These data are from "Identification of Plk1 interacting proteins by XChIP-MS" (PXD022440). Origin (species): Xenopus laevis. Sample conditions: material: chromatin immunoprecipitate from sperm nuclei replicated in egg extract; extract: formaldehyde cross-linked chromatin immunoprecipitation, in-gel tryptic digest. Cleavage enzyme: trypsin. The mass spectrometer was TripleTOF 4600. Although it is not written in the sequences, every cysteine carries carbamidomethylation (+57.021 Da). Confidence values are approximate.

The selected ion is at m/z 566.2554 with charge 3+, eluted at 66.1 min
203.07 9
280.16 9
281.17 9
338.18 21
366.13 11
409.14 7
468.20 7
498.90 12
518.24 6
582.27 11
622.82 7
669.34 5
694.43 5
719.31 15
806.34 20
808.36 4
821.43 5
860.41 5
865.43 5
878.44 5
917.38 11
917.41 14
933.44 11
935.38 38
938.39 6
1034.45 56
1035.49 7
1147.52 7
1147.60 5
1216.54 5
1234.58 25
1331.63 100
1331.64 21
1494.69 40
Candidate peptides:
#1 SDYPSIVESHDEYR: confident
PTMs: none; Calculated monoisotopic mass: 1695.7376 Da; Precursor mass error: +4.0 ppm; Matched intensity: 72%; Cleavages seen: 9 of 13; Protein match: Large ribosomal subunit protein mL49 (XELAEV_18022114mg, A0A974D459); Location: 33-46; Taxon: Xenopus laevis; Precursor neutral mass: 1695.744 Da
Explained peaks: {"1331.63": "y11", "1034.45": "y8", "1494.69": "y12", "935.38": "y7", "1234.58": "y10", "338.18": "y2", "806.34": "y6", "719.31": "y5", "498.90": "y12+++", "366.13": "b3", "917.38": "y7-H2O", "203.07": "b2", "468.20": "y7++", "1147.52": "y9", "1216.54": "y10-H2O"}